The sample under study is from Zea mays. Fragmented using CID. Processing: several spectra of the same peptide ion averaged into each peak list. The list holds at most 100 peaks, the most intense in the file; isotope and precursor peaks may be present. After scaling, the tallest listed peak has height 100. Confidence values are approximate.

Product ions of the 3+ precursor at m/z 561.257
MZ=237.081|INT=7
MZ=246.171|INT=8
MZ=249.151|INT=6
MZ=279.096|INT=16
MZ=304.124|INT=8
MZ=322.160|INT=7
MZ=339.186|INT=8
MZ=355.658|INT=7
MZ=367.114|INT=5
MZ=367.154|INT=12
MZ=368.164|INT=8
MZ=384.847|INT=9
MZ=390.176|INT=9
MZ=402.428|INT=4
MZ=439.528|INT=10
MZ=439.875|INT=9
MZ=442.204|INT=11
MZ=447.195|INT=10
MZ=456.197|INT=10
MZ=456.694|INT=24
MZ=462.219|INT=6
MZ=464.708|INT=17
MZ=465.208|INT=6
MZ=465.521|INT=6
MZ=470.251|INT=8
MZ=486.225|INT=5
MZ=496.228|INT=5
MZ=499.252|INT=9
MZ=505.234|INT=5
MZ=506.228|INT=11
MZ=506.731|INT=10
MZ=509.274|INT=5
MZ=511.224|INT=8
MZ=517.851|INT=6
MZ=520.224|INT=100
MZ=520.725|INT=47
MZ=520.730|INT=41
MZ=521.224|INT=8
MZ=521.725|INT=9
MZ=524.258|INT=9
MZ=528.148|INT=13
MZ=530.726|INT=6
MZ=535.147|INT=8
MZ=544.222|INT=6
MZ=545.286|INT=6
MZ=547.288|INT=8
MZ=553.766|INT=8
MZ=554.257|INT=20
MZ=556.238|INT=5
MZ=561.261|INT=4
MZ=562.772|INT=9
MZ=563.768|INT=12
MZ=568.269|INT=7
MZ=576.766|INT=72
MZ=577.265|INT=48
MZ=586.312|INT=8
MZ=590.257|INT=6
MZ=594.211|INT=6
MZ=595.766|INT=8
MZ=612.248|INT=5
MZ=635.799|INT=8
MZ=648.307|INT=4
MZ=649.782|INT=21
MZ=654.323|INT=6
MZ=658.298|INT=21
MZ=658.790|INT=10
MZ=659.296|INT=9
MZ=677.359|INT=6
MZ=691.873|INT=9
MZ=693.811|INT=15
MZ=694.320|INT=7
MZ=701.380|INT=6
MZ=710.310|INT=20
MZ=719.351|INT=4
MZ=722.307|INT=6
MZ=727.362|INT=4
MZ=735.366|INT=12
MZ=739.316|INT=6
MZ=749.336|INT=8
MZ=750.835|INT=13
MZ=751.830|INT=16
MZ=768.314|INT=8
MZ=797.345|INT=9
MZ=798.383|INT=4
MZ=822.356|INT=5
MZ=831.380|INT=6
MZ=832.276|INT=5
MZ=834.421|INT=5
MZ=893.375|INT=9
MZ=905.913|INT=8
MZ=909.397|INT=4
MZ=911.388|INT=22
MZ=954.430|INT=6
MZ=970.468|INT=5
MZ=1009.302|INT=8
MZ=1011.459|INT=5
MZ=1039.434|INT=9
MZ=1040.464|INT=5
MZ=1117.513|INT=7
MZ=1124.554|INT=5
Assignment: RDHSDVSNQLYANY (99%)
Modifications: none | Calculated monoisotopic mass: 1680.7492 Da | Order not fixed by the main ion series: R1-S4, D5-V6
Peak labels: y3 (367.154) | b4 (496.228) | b6 (710.310) | b6++ (355.658) | b7 (797.345) | b8 (911.388) | b8++ (456.197) | b9 (1039.434) | b9++ (520.224) | b10++ (576.766) | b11++ (658.298) | b12++ (693.811) | b13++ (750.835) | y2-NH3 (279.096) | y8-H2O (954.430) | b5-NH3 (594.211) | b7-H2O++ (390.176) | b8-H2O (893.375) | b8-H2O++ (447.195) | b9-H2O++ (511.224) | b11-NH3++ (649.782) | a9 (1011.459) | b9++ iso1 (520.725) | b9++ iso1 (520.730) | b9++ iso2 (521.224) | b9++ iso3 (521.725) | b10++ iso1 (577.265) | b11++ iso1 (658.790) | b11++ iso2 (659.296) | b12++ iso1 (694.320)